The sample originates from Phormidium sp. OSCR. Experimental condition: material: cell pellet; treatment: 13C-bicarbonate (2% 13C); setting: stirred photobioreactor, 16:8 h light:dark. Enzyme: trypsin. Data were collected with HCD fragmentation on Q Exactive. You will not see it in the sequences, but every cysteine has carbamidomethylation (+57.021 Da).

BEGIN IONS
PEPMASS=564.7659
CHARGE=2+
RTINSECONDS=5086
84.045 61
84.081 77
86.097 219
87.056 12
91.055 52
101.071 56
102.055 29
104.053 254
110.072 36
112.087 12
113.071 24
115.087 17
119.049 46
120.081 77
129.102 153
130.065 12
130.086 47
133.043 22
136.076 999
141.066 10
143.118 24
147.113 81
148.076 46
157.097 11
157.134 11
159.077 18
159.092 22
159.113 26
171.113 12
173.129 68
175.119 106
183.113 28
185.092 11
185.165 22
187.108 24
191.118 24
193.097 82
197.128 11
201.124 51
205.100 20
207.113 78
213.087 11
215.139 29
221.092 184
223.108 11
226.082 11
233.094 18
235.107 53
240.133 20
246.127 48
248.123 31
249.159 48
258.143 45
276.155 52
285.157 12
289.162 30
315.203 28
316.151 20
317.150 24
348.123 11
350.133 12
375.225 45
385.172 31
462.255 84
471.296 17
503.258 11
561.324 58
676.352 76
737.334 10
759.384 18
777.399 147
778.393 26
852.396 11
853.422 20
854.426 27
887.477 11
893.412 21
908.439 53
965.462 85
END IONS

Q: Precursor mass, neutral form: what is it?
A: Applying (m/z − 1.00728) × 2 yields 1127.517 Da.

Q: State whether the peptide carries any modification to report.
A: No, there is none to report.

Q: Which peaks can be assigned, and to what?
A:
147.113 → y_1 +K
276.155 → y_2 +E
375.225 → y_3 +V
462.255 → y_4 +S
561.324 → y_5 +V
676.352 → y_6 +D
777.399 → y_7 +T
908.439 → y_8 +M
965.462 → y_9 +G
221.092 → b_2 +YG
129.102 → y_1-H2O
130.086 → y_1-NH3
258.143 → y_2-H2O
759.384 → y_7-H2O
193.097 → a_2
159.113 → internal VS-CO
187.108 → internal VS
205.100 → internal MT-CO
233.094 → internal MT
316.151 → internal TDV
348.123 → internal MTD
84.045 → imm(E-H2O)
84.081 → imm(K-NH3)
102.055 → imm(E)
104.053 → imm(M)
136.076 → imm(Y)

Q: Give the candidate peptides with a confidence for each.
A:
1) YGMTDVSVEK (confidence 99%)

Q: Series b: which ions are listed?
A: b2.